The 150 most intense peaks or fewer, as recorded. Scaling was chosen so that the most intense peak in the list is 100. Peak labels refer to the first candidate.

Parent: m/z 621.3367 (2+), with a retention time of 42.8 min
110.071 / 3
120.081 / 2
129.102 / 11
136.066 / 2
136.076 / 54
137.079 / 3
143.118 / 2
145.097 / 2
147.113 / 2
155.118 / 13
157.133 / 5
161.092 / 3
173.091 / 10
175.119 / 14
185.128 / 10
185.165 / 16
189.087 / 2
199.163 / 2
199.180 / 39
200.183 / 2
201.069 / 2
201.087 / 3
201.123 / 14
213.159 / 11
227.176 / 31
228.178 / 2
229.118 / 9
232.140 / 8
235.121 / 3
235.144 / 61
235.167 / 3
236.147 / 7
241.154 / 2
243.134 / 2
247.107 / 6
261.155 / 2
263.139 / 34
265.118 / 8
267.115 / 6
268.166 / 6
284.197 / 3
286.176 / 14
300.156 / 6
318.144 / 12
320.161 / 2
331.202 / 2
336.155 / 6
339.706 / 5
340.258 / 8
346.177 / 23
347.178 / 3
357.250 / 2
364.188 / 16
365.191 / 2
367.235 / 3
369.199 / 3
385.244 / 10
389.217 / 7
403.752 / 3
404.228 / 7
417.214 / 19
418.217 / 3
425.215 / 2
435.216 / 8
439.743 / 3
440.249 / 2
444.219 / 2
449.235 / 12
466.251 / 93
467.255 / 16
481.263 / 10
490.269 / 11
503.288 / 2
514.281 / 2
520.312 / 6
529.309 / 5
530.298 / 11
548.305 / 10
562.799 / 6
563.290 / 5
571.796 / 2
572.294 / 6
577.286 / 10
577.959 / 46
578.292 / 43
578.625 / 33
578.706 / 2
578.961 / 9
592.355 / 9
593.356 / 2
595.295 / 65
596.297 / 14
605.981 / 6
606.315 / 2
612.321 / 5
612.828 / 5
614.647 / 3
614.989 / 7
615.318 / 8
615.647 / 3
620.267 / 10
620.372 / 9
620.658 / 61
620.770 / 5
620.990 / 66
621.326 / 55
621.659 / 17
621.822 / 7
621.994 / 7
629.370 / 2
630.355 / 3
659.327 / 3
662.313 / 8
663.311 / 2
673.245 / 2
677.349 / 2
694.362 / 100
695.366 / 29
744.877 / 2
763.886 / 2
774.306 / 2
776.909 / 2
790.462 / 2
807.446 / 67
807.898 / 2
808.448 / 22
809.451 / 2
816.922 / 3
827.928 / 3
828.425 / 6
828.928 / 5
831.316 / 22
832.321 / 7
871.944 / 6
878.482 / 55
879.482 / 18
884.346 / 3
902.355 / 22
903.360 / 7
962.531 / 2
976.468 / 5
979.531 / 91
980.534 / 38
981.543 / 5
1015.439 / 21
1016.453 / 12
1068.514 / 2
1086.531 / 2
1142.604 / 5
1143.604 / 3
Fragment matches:
ion	m/z
y1 +R	175.119
y2 +G	232.140
y3 +H	369.199
y4 +P	466.251
y5 +E	595.295
y6 +V	694.362
y7 +L	807.446
y7++	404.228
y8 +A	878.482
y8++	439.743
y9 +T	979.531
y9++	490.269
y10 +Y	1142.604
y10++	571.796
b2 +VY	263.139
b3 +T	364.188
b5 +AL	548.305
y5-H2O	577.286
y9-H2O++	481.263
y10-H2O++	562.799
y10-NH3++	563.290
b3-H2O	346.177
b4-H2O	417.214
b5-H2O	530.298
b6-H2O	629.370
a2	235.144
a5	520.312
int TA-CO	145.097
int AL-CO	157.133
int TA	173.091
int AL	185.128
int LV-CO	185.165
int VE-CO	201.123
int LV	213.159
int VE	229.118
int PH	235.121
int YT-H2O	247.107
int YT	265.118
int TAL-H2O	268.166
int ALV	284.197
int TAL	286.176
int YTA-H2O	318.144
int YTA	336.155
int TALV	385.244
Imm-H	110.071
Imm-Y	136.076
Imm-Y iso1	137.079
a2 iso1	236.147
b3-H2O iso1	347.178
b3 iso1	365.191
b4-H2O iso1	418.217
y8++ iso1	440.249
y4 iso1	467.255
y5 iso1	596.297
y6 iso1	695.366
y7 iso1	808.448
y7 iso2	809.451
y8 iso1	879.482
y9 iso1	980.534
y9 iso2	981.543
y10 iso1	1143.604
Candidates:
* VYTALVEPHGR (high, 99%)
Modifications: none; Error: +2.0 ppm; Bonds covered: 10 of 10; Protein match: Serine hydroxymethyltransferase, cytosolic (SHMT1, P34896); Residues: 127-137; Taxon: Homo sapiens; Measured neutral mass: 1240.659 Da; Order not fixed by the main ion series: none

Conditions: The sample analysed here came from Homo sapiens. Fragmentation = HCD.